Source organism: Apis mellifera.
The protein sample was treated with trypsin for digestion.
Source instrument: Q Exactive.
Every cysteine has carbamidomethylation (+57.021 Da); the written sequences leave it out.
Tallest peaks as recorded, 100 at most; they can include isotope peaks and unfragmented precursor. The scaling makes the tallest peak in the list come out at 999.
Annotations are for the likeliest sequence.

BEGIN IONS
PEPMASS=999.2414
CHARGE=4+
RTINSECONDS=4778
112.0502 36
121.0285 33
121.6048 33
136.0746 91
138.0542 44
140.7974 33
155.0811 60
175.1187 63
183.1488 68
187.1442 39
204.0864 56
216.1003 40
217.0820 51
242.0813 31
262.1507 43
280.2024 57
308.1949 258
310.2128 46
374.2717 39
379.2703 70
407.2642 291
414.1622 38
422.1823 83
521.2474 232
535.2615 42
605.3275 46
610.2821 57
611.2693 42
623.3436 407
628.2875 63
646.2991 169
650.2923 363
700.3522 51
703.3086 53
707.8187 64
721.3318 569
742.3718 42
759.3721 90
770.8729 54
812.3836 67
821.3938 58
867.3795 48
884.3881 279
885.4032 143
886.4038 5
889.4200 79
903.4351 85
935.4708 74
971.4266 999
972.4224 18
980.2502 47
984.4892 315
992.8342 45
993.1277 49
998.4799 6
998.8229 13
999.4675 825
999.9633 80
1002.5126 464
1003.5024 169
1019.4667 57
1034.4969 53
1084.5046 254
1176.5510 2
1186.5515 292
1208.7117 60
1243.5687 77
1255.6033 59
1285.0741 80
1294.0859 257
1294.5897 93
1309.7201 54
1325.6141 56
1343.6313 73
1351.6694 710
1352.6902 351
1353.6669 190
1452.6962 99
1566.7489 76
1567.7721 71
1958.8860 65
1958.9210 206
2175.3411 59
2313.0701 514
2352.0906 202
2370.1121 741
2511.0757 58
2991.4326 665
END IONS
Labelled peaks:
mz,ion
175.12,y1+ +R
262.15,y2+ +S
422.18,y3+ +C
521.25,y4+ +V
650.29,y5+ +E
721.33,y6+ +A
884.39,y7+ +Y
971.43,y8+ +S
1084.50,y9+ +L
1351.67,y12+ +PGL
1452.70,y13+ +T
1566.75,y14+ +N
1958.92,y18+
2313.07,y22+
2370.11,y23+ +G
646.30,b6+
759.37,b7+ +I
903.44,b9+ +SG
1002.51,b10+ +V
1309.72,b13+ +PPI
703.31,y6-H2O+
867.38,y7-NH3+
2352.09,y23-H2O+
1176.55,y23-H2O++
1285.07,y25-NH3++
628.29,b6-H2O+
742.37,b7-NH3+
984.49,b10-H2O+
187.14,a2+
155.08,GP internal
217.08,SE internal
308.19,PPI internal
310.21,PIV internal
407.26,VPPI internal
623.34,PPIVTD internal
136.07,immonium Y
972.42,y8+ M+1
Candidate peptides:
- LTSESQISGVPPIVTDGPGAEGPHTNTPGLLSYAEVCSR, probability 99%
Mods: only the fixed ones
Formula: C171H273N47O61S
Error: -1.5 ppm
Protein: Chitinase-like protein EN03 isoform X1 (LOC413324, A0A7M7IRR6)
Location: 316-354
Species: Apis mellifera
Neutral mass: 3992.936 Da
Residues whose order the peaks leave open: L1-Q6, S8-G9, P11-I13, V14-D16, P18-E21, G22-T25, P28-L30